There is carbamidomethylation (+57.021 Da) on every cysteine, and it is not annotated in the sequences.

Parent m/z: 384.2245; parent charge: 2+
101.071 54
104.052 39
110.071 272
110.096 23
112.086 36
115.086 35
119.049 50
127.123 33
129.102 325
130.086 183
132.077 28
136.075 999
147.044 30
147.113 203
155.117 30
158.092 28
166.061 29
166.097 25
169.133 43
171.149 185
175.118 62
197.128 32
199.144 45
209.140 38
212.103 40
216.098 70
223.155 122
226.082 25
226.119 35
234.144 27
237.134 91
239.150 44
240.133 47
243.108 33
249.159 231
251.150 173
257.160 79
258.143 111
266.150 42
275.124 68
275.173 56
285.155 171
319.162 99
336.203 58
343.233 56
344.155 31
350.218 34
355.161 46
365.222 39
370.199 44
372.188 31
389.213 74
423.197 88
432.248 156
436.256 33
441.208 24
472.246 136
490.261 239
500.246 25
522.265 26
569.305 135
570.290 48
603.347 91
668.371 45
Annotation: 110.071 imm(H), 129.102 y1-H2O, 130.086 y1-NH3, 147.113 y1, 171.149 a2, 199.144 b2, 285.155 y5 2+, 319.162 y3, 336.203 b3, 350.218 VHL internal, 423.197 HLGD internal, 432.248 y4, 569.305 y5, 668.371 y6
Top candidate: VVHLGDK
Confidence in the match: 95%
Next best: nothing close
Modifications: none
Monoisotopic mass: 766.4337 Da
Explained intensity: 34%
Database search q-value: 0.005
Neutral mass: 766.434 Da

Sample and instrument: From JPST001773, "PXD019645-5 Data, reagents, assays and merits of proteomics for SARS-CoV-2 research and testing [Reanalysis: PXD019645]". Digestion was done with trypsin. For these measurements the instrument was Orbitrap Fusion Lumos.